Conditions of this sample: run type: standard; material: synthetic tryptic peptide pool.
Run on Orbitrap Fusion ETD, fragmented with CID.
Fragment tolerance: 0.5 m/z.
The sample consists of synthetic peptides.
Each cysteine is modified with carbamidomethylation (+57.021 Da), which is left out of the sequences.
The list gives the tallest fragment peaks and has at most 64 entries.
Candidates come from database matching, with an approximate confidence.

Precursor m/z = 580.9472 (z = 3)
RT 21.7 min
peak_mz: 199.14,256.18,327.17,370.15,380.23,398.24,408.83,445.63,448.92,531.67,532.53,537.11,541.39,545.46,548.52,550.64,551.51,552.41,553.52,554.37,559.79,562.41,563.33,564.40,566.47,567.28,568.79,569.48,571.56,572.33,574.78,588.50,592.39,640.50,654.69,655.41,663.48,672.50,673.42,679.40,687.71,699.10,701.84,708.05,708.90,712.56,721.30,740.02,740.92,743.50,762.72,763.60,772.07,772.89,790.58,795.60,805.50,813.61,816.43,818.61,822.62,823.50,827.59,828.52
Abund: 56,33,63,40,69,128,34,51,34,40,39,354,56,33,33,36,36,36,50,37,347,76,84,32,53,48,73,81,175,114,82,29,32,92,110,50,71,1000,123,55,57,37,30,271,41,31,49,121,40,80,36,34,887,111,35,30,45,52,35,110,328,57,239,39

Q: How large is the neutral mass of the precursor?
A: That works out to 1739.820 Da: (m/z − 1.00728) × 3.

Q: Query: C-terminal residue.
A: Lysine, written K.

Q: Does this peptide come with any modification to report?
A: Reportable modification: yes; oxidation on M17.

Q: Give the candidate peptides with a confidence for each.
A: PTGAAPAGCAAHSAVAM[+15.9949]GK
Confidence: 0.99

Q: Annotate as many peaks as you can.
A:
592.39	y6
679.40	y7 +S
816.43	y8 +H
559.79	y11 2+ +CAA
672.50	y14 2+ +PAG
708.05	y15 2+ +A
743.50	y16 2+ +A
772.07	y17 2+ +G
822.62	y18 2+ +T
199.14	b2 +PT
256.18	b3 +G
327.17	b4 +A
398.24	b5 +A
380.23	b5-H2O

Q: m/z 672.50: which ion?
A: The signal at m/z 672.50 corresponds to y14 2+, namely the last 14 residues (PAGCAAHSAVAMGK), charge 2+.

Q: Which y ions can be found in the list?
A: y6, y7, y8, y11, y14, y15, y16, y17 and y18.